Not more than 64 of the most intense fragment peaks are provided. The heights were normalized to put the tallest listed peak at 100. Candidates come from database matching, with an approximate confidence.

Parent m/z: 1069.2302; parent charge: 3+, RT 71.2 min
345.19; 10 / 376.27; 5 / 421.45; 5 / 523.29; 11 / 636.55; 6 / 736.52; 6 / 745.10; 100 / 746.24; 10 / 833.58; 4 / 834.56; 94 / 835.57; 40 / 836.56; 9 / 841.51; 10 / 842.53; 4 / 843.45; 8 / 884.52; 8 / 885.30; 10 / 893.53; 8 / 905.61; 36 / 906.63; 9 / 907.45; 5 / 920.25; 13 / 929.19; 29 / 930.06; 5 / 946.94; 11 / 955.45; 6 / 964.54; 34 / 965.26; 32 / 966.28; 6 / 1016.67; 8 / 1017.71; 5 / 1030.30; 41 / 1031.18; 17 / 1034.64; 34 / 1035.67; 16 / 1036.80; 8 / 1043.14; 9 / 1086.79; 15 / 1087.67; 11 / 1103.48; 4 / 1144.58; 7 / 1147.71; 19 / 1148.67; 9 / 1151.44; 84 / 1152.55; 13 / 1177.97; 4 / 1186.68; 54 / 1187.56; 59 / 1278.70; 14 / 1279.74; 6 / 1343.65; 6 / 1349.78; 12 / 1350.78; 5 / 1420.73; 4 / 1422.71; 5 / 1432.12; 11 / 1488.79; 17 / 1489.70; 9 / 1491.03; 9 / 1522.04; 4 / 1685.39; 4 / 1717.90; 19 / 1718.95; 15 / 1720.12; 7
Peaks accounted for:
ion	m/z
b1	345.19
y1	376.27
b5(2+)	421.45
y2	523.29
y3	636.55
b11(2+)	745.10
y5	834.56
y5+i	835.57
b5	841.51
b5+i	842.53
b14-18(2+)	884.52
b14(2+)	893.53
y6	905.61
y6+i	906.63
b15-18(2+)	920.25
b15(2+)	929.19
b16-18(2+)	955.45
b16(2+)	964.54
y7-18	1016.67
y7-18+i	1017.71
b17(2+)	1030.30
y7	1034.64
y7+i	1035.67
b18(2+)	1086.79
y8	1147.71
y8+i	1148.67
b19(2+)	1151.44
b20(2+)	1186.68
y9	1278.70
y9+i	1279.74
y10	1349.78
y10+i	1350.78
y11	1420.73
b11	1488.79
b11+i	1489.70
y12	1522.04
y14	1717.90
y14+i	1718.95
Call: [TMT6plex]-DQRPDLATC[Carbamidomethyl]SDPVTAAMIEAPTLFK[TMT6plex], probability 99%
Modified residues: a TMT 6/10/11-plex tag on the N-terminus, carbamidomethylation on C9 and a TMT 6/10/11-plex tag on K25
Theoretical neutral mass: 3204.6565 Da
Mass error: +3.8 ppm
Share of listed intensity explained: 75%
From protein: Uncharacterized protein (PECAL_1P29370, A0A8J2S6R7)
Location: 239-263
Taxon: Pelagomonas calceolata
Measured neutral mass: 3204.669 Da
Order taken from the database: Q2-D5, L6-D11, P12-V13, P21-T22

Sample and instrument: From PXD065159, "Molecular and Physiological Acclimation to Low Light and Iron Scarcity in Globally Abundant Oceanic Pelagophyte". The sample derives from Pelagomonas calceolata. Sample conditions: strain: CCMP1756; material: cells; medium: Aquil synthetic seawater; mixed conditions: iron replete, deplete and resupply at high and low light, day and night, plus pooled reference; fraction: 10. The protein sample was treated with trypsin for digestion. Fragmentation by CID; spectra measured on LTQ Orbitrap Velos. Fragment tolerance: 0.5 m/z.